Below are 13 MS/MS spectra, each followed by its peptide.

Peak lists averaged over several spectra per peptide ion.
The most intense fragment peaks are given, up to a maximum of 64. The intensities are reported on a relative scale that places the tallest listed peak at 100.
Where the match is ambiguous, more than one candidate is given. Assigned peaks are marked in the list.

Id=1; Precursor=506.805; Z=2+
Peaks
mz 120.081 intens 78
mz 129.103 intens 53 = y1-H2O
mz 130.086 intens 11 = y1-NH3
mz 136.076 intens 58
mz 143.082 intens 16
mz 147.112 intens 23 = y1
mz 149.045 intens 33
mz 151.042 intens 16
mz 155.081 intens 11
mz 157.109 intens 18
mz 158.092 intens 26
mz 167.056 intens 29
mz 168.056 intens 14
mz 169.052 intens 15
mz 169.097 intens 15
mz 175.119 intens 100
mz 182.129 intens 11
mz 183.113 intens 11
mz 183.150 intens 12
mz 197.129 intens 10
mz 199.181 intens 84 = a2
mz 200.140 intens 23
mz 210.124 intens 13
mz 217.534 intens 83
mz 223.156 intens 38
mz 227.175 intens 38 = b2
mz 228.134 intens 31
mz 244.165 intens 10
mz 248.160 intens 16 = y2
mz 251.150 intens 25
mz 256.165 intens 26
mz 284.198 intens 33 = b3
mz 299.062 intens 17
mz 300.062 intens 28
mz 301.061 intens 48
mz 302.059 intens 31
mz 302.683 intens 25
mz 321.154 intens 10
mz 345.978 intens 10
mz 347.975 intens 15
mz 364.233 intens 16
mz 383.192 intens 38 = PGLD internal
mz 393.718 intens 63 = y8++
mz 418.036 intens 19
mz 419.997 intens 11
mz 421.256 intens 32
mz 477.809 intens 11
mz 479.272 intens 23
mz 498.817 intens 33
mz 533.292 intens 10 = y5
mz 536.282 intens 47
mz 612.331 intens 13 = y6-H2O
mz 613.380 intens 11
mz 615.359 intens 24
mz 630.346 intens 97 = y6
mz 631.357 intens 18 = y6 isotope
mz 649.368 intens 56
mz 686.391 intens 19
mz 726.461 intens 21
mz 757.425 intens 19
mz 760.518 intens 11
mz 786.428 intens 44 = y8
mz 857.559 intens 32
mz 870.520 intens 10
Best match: ILGVPGLDTK (0.99)

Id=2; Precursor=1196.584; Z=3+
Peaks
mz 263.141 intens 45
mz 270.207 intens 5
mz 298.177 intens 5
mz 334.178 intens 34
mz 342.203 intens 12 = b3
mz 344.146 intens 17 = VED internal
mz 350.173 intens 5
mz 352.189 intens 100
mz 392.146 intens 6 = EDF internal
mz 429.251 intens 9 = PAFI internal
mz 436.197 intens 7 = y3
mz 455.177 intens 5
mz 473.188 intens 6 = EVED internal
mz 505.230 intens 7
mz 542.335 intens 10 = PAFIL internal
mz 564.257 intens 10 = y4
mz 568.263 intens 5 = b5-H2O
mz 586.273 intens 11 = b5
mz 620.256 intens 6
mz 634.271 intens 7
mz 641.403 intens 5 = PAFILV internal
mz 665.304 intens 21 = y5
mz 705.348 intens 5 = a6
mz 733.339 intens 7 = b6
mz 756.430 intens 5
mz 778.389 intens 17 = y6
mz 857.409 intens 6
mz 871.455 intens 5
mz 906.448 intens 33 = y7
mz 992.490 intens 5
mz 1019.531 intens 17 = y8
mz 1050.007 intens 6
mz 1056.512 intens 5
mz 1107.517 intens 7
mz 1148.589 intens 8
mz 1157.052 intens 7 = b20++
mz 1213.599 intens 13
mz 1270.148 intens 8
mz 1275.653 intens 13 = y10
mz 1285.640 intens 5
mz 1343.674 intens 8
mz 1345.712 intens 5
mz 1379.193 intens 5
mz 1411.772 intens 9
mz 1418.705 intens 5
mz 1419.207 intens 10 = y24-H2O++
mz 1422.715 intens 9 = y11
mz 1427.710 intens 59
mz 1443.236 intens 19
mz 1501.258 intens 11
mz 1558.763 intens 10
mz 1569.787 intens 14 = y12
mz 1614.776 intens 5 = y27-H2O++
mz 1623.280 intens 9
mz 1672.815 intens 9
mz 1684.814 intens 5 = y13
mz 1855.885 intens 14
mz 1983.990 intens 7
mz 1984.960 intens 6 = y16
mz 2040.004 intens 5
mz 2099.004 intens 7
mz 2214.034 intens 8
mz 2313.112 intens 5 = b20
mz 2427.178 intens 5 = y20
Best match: IEVEDFPAFILVDDKGN(deam)DFFQQIQLTQC(cam)TR (0.99)

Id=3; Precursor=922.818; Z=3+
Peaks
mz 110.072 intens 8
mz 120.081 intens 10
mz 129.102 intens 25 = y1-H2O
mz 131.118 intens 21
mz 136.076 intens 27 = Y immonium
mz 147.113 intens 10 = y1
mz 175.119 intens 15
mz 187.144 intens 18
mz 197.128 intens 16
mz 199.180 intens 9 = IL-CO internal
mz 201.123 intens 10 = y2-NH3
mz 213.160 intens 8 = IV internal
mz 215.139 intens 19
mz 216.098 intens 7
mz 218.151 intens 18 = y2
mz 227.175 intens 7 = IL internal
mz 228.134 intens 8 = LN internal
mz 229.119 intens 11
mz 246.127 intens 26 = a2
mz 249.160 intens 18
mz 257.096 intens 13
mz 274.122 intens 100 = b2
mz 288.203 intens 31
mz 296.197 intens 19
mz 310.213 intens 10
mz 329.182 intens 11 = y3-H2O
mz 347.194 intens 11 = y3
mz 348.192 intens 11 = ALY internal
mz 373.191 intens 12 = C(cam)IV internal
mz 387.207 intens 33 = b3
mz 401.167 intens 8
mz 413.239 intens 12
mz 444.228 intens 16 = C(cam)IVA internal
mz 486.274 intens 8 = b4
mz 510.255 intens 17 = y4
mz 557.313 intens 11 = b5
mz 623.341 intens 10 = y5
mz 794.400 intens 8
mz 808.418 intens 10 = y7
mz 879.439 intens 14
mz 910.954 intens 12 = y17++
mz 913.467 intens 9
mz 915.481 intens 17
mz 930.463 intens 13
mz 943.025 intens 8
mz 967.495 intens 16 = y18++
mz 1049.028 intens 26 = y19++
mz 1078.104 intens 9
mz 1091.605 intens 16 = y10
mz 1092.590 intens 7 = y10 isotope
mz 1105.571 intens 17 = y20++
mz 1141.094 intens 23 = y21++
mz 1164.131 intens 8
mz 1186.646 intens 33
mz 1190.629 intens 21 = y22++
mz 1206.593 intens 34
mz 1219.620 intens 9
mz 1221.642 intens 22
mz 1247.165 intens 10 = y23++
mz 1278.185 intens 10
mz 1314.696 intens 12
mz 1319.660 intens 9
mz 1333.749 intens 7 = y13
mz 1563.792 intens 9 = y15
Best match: IC(cam)IVALYLEQDDGGKGILNALYEAK (0.99)

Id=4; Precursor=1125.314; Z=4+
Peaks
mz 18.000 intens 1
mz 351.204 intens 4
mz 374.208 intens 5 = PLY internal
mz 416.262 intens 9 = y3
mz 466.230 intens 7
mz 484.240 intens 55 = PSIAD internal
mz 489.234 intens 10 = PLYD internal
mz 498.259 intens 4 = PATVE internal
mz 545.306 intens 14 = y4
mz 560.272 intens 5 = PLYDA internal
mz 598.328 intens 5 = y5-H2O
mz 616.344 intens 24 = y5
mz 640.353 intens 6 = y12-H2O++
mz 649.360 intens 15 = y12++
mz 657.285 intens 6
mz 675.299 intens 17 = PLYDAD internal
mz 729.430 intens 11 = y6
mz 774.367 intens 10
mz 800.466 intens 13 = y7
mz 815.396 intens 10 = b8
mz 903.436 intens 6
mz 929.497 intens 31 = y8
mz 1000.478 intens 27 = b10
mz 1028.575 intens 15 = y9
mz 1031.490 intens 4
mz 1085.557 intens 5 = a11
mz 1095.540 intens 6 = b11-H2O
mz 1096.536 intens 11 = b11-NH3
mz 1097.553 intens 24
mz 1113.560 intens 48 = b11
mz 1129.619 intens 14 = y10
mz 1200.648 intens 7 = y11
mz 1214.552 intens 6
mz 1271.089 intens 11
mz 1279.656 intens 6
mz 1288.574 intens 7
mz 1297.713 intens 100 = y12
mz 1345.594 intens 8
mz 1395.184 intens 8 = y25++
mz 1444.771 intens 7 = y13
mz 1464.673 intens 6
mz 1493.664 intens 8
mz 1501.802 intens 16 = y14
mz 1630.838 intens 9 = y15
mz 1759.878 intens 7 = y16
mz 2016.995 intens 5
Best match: IAPASM(ox)EVNALPSIADIPLYDADVQQEEGFPATVEALAEQIR (0.90)

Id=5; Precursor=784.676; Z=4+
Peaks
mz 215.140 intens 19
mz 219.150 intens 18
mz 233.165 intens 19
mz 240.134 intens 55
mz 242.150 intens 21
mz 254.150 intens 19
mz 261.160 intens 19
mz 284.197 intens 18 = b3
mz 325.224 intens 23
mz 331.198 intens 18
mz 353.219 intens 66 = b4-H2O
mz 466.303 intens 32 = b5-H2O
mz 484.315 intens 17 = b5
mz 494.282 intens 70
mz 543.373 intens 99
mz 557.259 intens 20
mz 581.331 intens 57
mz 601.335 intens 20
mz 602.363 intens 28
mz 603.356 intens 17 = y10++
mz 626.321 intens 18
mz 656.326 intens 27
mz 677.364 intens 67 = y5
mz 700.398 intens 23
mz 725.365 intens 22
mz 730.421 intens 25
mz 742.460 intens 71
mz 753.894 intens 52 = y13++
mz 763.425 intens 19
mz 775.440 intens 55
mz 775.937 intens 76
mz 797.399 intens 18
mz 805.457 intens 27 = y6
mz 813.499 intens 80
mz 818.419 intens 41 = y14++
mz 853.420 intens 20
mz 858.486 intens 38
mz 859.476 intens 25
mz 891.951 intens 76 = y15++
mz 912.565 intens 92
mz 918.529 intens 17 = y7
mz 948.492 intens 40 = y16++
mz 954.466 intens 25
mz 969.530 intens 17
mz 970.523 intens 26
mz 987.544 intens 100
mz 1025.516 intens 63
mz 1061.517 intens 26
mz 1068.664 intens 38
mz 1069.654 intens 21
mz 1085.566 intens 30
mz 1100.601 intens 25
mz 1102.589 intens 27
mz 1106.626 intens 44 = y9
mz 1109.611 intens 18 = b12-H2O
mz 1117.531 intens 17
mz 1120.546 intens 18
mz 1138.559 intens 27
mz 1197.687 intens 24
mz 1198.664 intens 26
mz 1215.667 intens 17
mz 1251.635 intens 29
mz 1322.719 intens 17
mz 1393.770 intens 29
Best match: IVASLISPTSGTLLFEGEDVSTLKPEIYR (0.90)

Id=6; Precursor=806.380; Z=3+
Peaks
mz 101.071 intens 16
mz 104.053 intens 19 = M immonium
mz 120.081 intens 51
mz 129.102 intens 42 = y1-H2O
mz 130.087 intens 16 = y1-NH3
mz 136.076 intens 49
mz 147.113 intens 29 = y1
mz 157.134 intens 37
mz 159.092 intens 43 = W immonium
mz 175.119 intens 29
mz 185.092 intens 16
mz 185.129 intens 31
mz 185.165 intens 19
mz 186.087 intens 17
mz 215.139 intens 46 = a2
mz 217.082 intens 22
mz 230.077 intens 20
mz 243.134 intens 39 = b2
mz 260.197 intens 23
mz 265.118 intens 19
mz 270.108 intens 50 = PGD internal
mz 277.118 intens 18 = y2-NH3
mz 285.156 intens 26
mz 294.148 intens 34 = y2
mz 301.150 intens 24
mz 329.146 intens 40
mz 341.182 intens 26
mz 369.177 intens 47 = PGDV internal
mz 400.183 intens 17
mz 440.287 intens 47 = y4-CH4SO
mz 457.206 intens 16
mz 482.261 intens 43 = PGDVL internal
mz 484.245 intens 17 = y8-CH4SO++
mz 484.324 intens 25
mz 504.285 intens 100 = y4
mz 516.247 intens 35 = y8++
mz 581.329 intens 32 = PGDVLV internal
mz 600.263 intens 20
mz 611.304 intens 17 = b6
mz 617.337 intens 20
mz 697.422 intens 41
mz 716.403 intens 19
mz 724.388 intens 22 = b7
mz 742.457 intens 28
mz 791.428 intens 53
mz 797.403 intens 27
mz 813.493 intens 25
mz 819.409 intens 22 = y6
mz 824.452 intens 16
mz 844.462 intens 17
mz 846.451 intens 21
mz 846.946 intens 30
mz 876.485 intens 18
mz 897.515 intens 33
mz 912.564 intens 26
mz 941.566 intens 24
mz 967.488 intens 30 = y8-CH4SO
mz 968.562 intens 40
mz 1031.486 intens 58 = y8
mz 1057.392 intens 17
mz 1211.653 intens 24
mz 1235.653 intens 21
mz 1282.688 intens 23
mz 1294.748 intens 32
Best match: IEPGDVLVTDMTDPDWEPIM(ox)K (0.90)

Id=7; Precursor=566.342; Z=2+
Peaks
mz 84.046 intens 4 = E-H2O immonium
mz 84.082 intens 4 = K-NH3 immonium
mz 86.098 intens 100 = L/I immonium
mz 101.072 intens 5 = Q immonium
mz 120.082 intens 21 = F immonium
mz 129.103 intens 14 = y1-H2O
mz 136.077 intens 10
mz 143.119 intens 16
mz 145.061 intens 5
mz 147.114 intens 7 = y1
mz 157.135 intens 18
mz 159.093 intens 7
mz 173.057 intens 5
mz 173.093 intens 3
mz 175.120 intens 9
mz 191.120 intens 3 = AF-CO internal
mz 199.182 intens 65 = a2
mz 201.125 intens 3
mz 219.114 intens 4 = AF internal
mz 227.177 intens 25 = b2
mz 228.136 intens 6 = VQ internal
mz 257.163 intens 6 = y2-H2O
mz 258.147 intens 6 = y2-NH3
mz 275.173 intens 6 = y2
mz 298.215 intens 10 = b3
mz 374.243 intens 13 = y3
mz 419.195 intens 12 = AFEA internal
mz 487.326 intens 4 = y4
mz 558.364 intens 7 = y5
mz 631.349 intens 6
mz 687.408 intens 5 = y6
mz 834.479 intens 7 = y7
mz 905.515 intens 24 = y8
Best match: IIAFEAIVQK (0.99)

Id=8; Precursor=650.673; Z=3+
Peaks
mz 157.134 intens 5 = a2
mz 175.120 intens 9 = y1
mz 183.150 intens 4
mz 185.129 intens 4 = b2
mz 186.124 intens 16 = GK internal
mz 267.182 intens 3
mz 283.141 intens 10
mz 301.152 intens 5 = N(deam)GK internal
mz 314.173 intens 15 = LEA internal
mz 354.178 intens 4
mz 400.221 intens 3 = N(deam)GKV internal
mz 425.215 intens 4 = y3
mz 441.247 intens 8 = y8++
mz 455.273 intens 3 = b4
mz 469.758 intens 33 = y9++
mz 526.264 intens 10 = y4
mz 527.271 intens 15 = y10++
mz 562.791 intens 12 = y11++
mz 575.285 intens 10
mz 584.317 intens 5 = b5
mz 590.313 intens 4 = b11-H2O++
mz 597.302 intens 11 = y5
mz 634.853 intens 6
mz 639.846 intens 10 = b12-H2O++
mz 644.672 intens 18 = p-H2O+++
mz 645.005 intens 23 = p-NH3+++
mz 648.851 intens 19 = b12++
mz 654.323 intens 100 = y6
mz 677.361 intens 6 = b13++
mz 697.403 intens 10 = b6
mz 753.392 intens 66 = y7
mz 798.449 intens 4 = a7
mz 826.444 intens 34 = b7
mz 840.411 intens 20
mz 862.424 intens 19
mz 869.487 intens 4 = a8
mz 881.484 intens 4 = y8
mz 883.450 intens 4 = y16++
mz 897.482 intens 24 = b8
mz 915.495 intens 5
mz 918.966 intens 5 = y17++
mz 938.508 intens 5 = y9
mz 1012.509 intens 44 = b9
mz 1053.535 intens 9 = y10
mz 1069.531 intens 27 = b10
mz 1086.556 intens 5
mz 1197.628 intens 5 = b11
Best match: IANRELEAN(deam)GKVGATYSR (0.99)

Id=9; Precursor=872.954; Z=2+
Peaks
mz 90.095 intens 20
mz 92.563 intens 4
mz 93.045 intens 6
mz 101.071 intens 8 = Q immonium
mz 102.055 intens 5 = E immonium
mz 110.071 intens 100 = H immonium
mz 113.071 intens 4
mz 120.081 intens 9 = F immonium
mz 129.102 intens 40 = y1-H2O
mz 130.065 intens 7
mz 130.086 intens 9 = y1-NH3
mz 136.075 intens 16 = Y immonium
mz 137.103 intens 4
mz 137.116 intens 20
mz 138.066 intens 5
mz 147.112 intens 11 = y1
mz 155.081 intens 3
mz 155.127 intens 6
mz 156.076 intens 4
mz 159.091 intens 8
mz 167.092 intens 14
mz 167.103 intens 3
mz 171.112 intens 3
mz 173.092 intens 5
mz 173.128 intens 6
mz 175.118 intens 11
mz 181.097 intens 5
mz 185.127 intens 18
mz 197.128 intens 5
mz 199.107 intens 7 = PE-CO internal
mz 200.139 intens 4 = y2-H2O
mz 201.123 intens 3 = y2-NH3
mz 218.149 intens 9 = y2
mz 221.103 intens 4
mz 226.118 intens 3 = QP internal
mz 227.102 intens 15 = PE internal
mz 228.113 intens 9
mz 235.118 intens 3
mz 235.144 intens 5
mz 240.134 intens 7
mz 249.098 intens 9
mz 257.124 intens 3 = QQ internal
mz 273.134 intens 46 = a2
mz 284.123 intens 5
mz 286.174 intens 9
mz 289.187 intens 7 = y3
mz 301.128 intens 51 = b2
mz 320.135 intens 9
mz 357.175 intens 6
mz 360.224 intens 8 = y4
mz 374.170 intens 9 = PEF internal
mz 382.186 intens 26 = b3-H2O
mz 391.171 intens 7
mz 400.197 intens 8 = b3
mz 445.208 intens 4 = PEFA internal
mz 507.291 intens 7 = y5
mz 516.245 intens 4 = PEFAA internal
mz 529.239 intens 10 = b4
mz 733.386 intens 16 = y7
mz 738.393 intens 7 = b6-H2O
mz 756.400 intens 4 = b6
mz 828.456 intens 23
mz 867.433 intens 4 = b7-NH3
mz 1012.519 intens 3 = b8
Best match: HYVEKVQQPEFAAAK (0.99)

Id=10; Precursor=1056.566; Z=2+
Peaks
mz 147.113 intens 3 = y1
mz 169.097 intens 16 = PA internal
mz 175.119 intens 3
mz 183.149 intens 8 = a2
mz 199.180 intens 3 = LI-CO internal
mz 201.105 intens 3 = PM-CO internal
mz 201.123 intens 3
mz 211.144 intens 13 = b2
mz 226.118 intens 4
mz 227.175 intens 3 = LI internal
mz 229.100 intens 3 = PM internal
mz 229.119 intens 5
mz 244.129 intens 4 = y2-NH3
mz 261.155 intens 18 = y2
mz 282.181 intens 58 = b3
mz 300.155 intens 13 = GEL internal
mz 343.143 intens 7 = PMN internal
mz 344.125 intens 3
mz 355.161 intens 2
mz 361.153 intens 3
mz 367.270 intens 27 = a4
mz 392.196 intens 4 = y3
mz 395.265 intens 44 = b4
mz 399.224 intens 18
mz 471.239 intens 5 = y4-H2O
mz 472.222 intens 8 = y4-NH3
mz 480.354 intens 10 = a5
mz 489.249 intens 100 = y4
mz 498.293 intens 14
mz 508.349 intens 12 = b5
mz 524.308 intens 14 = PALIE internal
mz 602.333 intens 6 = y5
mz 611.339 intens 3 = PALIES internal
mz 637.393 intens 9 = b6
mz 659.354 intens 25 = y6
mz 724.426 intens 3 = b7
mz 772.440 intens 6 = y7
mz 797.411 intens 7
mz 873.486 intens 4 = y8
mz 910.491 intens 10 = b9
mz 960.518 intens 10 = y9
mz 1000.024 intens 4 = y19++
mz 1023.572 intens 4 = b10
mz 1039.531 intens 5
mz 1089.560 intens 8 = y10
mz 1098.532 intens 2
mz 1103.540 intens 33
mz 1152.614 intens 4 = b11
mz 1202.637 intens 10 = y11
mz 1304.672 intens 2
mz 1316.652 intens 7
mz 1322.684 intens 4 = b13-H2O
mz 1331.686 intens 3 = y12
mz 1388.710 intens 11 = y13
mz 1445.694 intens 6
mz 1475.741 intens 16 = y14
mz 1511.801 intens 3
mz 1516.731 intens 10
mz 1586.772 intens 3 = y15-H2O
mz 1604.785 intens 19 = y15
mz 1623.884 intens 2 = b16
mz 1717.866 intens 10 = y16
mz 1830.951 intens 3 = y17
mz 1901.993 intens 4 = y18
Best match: IPALIESGELESTIGLPMNK (0.99)

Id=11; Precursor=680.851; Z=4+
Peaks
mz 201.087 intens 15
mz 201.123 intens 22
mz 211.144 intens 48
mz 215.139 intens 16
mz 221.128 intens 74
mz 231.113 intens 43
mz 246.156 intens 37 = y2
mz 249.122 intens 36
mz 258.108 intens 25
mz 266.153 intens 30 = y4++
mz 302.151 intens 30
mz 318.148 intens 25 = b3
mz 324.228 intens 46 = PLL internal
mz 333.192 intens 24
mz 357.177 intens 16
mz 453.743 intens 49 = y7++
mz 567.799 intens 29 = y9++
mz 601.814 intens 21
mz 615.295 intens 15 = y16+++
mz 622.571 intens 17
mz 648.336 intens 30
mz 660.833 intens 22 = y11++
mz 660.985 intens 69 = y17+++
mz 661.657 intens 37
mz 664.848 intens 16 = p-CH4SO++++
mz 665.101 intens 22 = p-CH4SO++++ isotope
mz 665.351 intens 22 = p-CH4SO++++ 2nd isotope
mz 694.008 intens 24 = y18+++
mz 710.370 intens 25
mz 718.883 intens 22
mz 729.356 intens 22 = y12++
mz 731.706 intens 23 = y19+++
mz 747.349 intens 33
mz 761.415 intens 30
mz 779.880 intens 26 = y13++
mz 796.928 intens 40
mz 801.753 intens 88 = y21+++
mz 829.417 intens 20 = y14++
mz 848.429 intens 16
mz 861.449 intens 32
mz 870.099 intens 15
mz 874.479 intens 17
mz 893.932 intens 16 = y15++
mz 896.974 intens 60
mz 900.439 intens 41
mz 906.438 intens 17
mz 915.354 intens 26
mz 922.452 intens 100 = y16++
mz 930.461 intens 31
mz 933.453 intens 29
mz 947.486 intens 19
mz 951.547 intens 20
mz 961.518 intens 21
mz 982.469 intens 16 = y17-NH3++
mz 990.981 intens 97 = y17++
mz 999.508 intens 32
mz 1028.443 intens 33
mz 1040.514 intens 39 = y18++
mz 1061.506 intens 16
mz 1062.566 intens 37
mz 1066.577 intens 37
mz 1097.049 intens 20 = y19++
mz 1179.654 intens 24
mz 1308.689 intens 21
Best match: IGM(ox)PLLVHGEVTHADIDIFDREAR (0.99)

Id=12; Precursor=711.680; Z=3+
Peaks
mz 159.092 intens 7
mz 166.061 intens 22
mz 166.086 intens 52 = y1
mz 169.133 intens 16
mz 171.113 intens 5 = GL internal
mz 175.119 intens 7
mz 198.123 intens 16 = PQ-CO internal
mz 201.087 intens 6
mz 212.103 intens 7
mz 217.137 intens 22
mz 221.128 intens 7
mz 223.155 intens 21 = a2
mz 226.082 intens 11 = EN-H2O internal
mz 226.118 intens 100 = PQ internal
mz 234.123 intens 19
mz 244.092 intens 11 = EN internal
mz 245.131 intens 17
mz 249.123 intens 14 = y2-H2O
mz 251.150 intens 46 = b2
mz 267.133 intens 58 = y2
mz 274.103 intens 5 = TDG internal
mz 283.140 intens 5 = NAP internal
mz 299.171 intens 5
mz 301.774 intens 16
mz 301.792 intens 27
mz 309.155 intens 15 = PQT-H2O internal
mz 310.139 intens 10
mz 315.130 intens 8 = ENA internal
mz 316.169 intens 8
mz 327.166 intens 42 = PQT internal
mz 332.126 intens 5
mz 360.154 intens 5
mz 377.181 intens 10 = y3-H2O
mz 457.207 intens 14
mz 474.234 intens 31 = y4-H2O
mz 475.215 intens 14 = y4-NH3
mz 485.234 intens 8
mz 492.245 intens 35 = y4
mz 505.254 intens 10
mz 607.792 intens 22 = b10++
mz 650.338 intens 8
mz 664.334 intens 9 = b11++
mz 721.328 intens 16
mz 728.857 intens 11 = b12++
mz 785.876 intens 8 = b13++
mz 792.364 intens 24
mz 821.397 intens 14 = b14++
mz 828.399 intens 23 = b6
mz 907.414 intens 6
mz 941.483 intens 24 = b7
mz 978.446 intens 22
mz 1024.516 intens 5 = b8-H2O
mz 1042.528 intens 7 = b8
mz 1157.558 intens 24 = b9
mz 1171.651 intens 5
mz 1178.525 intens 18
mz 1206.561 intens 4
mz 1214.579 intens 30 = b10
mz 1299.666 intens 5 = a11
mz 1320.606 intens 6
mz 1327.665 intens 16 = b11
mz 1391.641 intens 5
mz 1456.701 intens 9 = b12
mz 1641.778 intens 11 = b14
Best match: IHYREEITDGLENAPQTF (0.99)

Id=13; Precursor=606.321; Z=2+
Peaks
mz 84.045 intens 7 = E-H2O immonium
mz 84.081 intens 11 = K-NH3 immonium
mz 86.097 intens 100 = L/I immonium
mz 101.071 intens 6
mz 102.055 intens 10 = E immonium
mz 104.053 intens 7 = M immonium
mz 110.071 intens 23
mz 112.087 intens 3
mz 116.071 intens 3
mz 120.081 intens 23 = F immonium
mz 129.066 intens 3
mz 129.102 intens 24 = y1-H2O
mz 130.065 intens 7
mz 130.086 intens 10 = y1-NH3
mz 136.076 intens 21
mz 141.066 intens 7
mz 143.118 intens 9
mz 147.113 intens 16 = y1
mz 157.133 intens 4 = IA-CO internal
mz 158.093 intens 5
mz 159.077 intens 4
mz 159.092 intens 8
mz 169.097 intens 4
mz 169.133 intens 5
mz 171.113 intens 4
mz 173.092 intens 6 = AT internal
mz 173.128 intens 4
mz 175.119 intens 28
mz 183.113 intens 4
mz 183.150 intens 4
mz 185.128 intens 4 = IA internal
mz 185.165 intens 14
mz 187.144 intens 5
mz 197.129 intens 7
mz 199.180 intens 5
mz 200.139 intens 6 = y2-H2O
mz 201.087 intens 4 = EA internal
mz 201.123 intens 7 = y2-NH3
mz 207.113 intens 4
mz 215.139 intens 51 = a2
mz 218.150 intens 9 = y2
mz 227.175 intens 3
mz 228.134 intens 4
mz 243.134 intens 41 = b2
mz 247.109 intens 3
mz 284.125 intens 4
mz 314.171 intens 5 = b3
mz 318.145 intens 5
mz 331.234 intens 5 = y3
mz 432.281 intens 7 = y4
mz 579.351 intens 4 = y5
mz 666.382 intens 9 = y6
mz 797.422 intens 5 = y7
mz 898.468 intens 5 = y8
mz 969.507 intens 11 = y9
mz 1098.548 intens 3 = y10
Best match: IEATMSFTIAK (0.99)

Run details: Sample source (organism): Escherichia coli. For these spectra the fragmentation method was HCD.